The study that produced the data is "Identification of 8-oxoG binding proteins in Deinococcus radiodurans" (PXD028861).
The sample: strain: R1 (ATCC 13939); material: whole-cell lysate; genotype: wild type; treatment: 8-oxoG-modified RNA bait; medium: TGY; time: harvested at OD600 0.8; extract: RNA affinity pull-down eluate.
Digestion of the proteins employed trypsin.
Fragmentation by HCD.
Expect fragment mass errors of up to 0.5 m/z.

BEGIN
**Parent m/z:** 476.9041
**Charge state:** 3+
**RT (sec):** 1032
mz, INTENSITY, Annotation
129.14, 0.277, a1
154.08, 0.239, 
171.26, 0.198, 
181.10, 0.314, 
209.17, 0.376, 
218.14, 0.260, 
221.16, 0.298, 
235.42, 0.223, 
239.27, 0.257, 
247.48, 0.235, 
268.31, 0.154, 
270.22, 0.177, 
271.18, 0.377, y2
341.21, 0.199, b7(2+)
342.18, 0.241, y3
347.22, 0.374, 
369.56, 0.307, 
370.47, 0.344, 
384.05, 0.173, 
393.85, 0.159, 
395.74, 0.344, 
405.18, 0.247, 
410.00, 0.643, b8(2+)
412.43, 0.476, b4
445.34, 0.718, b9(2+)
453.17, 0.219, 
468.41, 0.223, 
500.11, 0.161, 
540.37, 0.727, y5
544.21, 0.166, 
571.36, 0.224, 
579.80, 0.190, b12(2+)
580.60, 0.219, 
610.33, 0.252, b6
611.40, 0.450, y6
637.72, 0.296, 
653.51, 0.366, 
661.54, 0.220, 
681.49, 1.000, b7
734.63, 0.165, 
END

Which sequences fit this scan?
RAPSPTAHAPTAHD
How sure: almost certain, 99%

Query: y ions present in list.
y2, y3, y5 and y6.

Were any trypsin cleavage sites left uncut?
The number of missed sites is 1: after R1.

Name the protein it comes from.
UDP-N-acetylglucosamine--N-acetylmuramyl-(pentapeptide) pyrophosphoryl-undecaprenol N-acetylglucosamine transferase (murG, Q9RWP0), residues 385 to 398.

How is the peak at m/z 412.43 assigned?
Assignment for m/z 412.43: b4, i.e. the first 4 residues (RAPS), charge 1+.